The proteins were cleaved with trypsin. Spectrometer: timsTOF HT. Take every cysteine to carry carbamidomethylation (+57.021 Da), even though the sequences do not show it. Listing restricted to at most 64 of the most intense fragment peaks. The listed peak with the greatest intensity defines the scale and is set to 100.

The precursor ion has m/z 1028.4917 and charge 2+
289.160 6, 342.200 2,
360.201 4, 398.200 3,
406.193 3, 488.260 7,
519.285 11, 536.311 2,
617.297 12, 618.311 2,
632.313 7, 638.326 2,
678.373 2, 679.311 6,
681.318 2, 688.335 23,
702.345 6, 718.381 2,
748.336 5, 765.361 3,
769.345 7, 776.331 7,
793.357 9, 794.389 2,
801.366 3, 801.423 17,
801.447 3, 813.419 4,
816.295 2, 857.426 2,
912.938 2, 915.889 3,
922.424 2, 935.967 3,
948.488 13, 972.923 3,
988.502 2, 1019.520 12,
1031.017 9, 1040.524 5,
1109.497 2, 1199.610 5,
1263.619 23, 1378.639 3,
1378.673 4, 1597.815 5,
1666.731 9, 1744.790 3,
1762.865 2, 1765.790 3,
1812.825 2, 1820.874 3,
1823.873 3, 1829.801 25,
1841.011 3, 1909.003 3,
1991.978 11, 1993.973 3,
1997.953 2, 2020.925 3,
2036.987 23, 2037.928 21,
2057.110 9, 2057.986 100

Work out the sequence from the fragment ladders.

In neutral form, the 2+ precursor at m/z 1028.4917 has a mass of 2054.969 Da.

y ions in order from the C-terminus, measured from water plus a proton (19.018):
y? 289.160: +270.142 = a gap consistent with N + R
y? 360.201: +71.041 = A
y? 488.260: +128.059 = Q
y? 617.297: +129.037 = E
y? 688.335: +71.038 = A
y? 801.423: +113.088 = L/I
y? 948.488: +147.065 = F
y? 1019.520: +71.032 = A
y? 1263.619: +244.099 = a gap consistent with M(+15.99) + P
y? 1666.731: +403.112 = a gap of unknown composition
y? 1829.801: +163.070 = Y
Difference between MH+ and the last y ion: 226.18 = tentatively L/I + L/I

We read the b series from the N-terminus, starting from a proton (1.007):
b? 519.285: +518.278 = a gap of unknown composition
b? 679.311: +160.026 = C(+57.02)
b? 793.357: +114.046 = N

b 519.285 plus y 1666.731 differs from the neutral mass plus two protons by 129.03 = E

Putting the steps together: (226.18 Da)YECN(244.099 Da)AFLAEQA(270.142 Da). This is not a full sequence. Each L may be isoleucine.

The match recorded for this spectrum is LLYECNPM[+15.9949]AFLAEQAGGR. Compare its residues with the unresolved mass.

- LL: calculated 226.168, observed 226.18
- PM[+15.9949]: calculated 244.088, observed 244.099
- GGR: calculated 270.144, observed 270.142
Peptide mass: 2054.955 Da (calculated).

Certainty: 0.99
Ion assignments: y16 = 1829.801, y12 = 1263.619, y7 = 688.335, y8 = 801.423, y9 = 948.488, y6 = 617.297, y10 = 1019.520, b4 = 519.285, b6 = 793.357, y15 = 1666.731, b6-NH3 = 776.331, y5 = 488.260, y14²⁺ = 769.345, y12²⁺ = 632.313, b5 = 679.311, y3 = 289.160, y12-CH4SO = 1199.610, y4 = 360.201, a6 = 765.361, y16-CH4SO = 1765.790